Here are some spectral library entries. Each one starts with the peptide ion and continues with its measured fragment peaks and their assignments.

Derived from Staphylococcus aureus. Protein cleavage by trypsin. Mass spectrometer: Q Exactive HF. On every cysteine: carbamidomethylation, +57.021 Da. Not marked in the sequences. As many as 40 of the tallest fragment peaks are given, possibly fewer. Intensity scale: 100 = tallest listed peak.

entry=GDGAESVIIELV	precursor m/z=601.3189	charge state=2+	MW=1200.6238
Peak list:
84.045/10 <immonium E-H2O>
86.097/100 <immonium L/I>
101.071/5 <int. GA-CO>
102.055/15 <immonium E>
118.087/33 <y1>
120.081/9
127.050/5
129.066/6 <int. GA>
136.076/4
173.056/7 <b2>
173.128/6
185.165/5
187.107/4 <int. SV>
197.129/9
199.072/4
199.180/9 <int. II-CO>
209.092/4
215.139/15 <int. IE-CO>
225.123/5 <int. IE-H2O>
227.176/10 <int. II>
230.077/9 <b3>
231.170/25 <y2>
243.134/20 <int. IE>
255.109/9
258.108/4 <int. GAE>
282.182/4 <int. SVI-H2O>
283.104/4 <b4-H2O>
298.140/4
300.191/5 <int. SVI>
301.114/5 <b4>
356.218/8 <int. IIE>
381.140/6
412.147/5 <b5-H2O>
426.199/4
430.156/4 <b5>
452.178/6
598.247/7 <b7-H2O>
616.258/7 <b7>
711.330/7 <b8-H2O>
729.342/4 <b8>
END
Estimated confidence: 0.99

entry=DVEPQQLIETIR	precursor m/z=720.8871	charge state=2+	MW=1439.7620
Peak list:
102.055/10 <immonium E>
110.072/13
115.087/17
120.081/17
129.102/8
133.061/8
136.076/15
169.134/14
175.119/24 <y1>
187.108/100 <a2>
187.144/10
198.124/9 <int. PQ-CO>
209.092/8
213.087/11
215.103/35 <b2>
217.137/17
226.119/38 <int. PQ>
230.114/69
245.132/16
257.124/8 <int. QQ>
284.124/18
319.111/8
337.150/10
354.178/24 <int. PQQ>
374.174/10
389.251/19 <y3>
467.261/10 <int. PQQL>
491.787/9 <y8-H2O 2+>
513.230/17
518.293/30 <y4>
519.154/17
549.320/8 <y9 2+>
631.377/34 <y5>
744.461/35 <y6>
855.495/10 <y7-NH3>
872.521/38 <y7>
969.537/27
983.551/10 <y8-NH3>
1000.579/11 <y8>
1097.632/54 <y9>
END
Estimated confidence: 0.99